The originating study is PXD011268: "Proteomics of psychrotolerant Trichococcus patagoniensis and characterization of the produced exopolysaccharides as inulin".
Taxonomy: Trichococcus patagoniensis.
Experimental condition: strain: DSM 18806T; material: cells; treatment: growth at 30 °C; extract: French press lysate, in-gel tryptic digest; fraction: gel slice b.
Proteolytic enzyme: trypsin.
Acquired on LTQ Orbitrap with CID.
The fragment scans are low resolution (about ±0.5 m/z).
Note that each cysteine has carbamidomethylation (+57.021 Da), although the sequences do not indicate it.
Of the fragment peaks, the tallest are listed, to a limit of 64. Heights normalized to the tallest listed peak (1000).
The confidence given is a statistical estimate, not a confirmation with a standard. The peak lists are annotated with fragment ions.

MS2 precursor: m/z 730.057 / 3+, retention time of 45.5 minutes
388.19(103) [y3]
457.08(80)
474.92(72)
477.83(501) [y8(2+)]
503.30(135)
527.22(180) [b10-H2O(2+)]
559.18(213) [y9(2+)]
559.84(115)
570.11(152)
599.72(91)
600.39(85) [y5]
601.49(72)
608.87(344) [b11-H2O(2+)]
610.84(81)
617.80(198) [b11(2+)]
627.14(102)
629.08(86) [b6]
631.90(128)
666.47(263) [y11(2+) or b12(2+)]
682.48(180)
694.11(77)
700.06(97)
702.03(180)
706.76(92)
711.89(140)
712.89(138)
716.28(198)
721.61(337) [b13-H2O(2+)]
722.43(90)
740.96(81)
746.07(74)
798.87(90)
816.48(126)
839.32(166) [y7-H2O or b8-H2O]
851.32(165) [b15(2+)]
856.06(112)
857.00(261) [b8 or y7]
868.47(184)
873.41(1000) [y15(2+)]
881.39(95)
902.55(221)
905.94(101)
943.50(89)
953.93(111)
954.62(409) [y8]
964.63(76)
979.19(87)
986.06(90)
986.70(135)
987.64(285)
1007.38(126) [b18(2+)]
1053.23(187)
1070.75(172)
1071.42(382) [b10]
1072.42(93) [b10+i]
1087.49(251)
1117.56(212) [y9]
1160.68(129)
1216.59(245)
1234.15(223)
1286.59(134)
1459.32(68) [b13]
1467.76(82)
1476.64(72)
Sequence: LSELADEVTLYPQELVNVR, firm, 99%
Mods: none; Elemental formula: C97H158N24O33; Calculated monoisotopic mass: 2187.1423 Da; Matched intensity: 48%; Bonds covered: 9 of 18; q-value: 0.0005; Protein match: Phosphoglucosamine mutase (glmM, A0A2T5INY0); Protein positions: 362-380; Protein's organism: Trichococcus patagoniensis